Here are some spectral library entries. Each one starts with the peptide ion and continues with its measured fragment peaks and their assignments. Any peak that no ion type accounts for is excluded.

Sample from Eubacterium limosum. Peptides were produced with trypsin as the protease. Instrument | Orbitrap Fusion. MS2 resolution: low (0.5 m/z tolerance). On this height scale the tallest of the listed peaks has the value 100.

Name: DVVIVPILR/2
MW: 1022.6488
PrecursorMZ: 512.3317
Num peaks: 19
187.21 20 a2
215.17 38 b2
314.19 47 b3
405.32 50 y7^2+
427.34 54 b4
481.39 6 y4-NH3
498.45 53 y4
499.51 14 y4 isotope
503.58 29 precursor-H2O^2+
526.39 36 b5
527.50 8 b5 isotope
597.50 71 y5
598.51 21 y5 isotope
693.53 9 y6-NH3
694.48 4 y6-NH3 isotope
710.66 100 y6
711.51 35 y6 isotope
809.65 57 y7
810.62 28 y7 isotope
How sure: almost certain, 99%

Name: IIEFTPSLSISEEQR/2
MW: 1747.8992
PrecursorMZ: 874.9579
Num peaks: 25
432.36 4 y3
475.47 4 a4
576.52 8 a5
586.45 12 b5-H2O
604.34 21 b5
605.22 4 b5 isotope
648.33 21 y5
673.45 10 a6
744.37 12 y6-NH3
761.90 26 y13^2+
848.42 59 y7
849.31 15 y7 isotope
866.07 34 precursor-H2O^2+
883.63 11 b8-H2O
884.74 4 b8-H2O isotope
901.63 11 b8
961.59 5 y8
1083.80 7 b10-H2O
1128.59 4 y10-NH3
1145.65 100 y10
1146.69 40 y10 isotope
1246.71 25 y11
1247.76 9 y11 isotope
1393.89 5 y12
1574.79 5 b14
How sure: almost certain, 99%

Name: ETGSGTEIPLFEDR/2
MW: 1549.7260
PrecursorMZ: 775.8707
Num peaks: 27
290.19 28 y2
357.16 8 b4-H2O
414.23 27 b5-H2O
419.20 34 y3
515.21 23 b6-H2O
566.35 43 y4
567.38 7 y4 isotope
644.35 61 b7-H2O
645.36 11 b7-H2O isotope
661.38 9 y5-H2O
662.29 19 b7
679.37 12 y5
711.37 12 y13^2+
767.07 89 precursor-H2O^2+
889.53 100 y7
890.51 38 y7 isotope
985.49 10 b10
1018.62 54 y8
1019.56 20 y8 isotope
1114.65 14 b11-H2O
1119.58 14 y9
1120.78 9 y9 isotope
1132.67 10 b11
1176.68 34 y10
1177.67 14 y10 isotope
1261.80 12 b12
1320.83 9 y12
How sure: almost certain, 99%

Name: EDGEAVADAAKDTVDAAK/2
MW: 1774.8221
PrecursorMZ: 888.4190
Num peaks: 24
289.21 6 y3
404.14 6 y4
484.20 6 b5-H2O
583.17 8 b6-H2O
604.28 16 y6
673.38 12 y14^2+
719.32 6 y7
737.90 6 y15^2+
766.27 28 y16^2+
840.31 6 b9-H2O
847.37 14 y8
858.26 5 b9
879.55 100 precursor-H2O^2+
918.56 8 y9
989.52 14 y10
1104.54 23 y11
1105.66 6 y11 isotope
1175.42 19 y12
1176.57 16 y12 isotope
1273.64 14 b13
1274.59 20 y13
1275.53 13 y13 isotope
1487.61 7 b15
1488.61 5 b15 isotope
How sure: almost certain, 99%

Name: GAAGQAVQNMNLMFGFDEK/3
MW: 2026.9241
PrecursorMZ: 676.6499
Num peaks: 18
391.15 15 y3
521.89 21 b11^2+
538.15 16 y4
550.69 12 y9^2+
555.45 10 b7
578.44 100 b12^2+
595.35 55 y5
643.82 73 b13^2+
717.59 70 b14^2+
742.34 64 y6
743.35 25 y6 isotope
745.90 12 b15^2+
822.77 32 y14^2+
873.42 48 y7
874.34 14 y7 isotope
941.55 16 b18^2+ or y17-H2O^2+
986.47 11 y8
1155.69 12 b12
How sure: almost certain, 99%